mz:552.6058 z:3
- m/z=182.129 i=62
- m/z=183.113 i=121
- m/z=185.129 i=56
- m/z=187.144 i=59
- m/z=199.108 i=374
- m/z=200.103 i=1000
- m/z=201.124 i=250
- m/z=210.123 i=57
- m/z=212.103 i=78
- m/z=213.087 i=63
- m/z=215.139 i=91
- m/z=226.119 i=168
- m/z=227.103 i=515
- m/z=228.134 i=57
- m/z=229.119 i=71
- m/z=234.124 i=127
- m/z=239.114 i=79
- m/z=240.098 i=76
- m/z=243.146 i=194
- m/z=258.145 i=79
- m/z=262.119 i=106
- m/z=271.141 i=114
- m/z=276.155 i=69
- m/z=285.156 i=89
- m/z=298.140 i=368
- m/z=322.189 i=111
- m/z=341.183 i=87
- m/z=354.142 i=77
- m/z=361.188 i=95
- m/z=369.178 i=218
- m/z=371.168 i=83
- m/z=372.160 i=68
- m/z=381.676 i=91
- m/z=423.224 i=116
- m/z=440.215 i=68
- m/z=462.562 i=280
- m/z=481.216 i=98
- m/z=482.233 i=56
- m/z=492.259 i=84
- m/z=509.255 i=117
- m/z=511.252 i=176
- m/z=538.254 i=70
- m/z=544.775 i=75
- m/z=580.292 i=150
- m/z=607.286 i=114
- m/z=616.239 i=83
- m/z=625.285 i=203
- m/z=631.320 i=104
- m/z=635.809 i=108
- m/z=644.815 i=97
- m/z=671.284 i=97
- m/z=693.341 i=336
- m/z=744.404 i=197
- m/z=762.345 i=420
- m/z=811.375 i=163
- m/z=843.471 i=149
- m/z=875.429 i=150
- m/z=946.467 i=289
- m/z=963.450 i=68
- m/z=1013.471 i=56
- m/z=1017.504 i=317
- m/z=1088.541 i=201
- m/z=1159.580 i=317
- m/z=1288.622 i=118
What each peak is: 276.155 y2+ +EK | 423.224 y3+ +F | 538.254 y4+ +D | 625.285 y5+ +S | 762.345 y6+ +H | 381.676 y6++ | 875.429 y7+ +I | 946.467 y8+ +A | 1017.504 y9+ +A | 509.255 y9++ | 1088.541 y10+ +A | 544.775 y10++ | 1159.580 y11+ +A | 580.292 y11++ | 1288.622 y12+ +E | 644.815 y12++ | 693.341 y13++ +P | 200.103 b3+ +GAA | 271.141 b4+ +A | 258.145 y2-H2O+ | 635.809 y12-H2O++ | 243.146 a4+ | 185.129 int AI | 199.108 int PE-CO | 227.103 int PE | 285.156 int AAAA | 298.140 int APE | 322.189 int AIH | 369.178 int AAPE | 440.215 int PEAAA | 511.252 int PEAAAA
Candidate sequences:
  GAAAPEAAAAIHSDFEK: 0.99
PTMs: none
Elemental formula: C72H110N20O25
Calculated mass: 1654.7951 Da
Species: Chlorobaculum tepidum
Order not shown by the fragments: G1-A3, E16-K17

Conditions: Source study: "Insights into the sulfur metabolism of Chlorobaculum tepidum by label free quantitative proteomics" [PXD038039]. The sample comes from Chlorobaculum tepidum TLS. Recorded for this sample: material: extracellular sulfur globules; time: 40 hours post incubation. Protease used: trypsin. The data were collected using HCD fragmentation.